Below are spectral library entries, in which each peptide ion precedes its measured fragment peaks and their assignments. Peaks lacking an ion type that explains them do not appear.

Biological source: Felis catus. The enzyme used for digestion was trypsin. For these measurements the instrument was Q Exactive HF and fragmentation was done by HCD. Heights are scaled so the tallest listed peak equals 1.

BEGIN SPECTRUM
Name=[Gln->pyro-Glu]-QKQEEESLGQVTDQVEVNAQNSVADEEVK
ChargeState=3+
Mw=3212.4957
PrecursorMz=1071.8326
m/z        相対強度       帰属
--------------------------------
690.330    1.000      y6
351.166    0.855      b3-NH3
1303.620   0.682      y12
990.474    0.633      y9
147.113    0.632      y1
619.291    0.604      y5
504.270    0.556      y4
1140.518   0.551      b10
876.436    0.473      y8
246.182    0.466      y2
1189.572   0.445      y11
240.135    0.432      b2
1402.682   0.422      y13
955.432    0.409      b8
755.320    0.406      b6
368.194    0.383      b3
END SPECTRUM
P(correct): 99%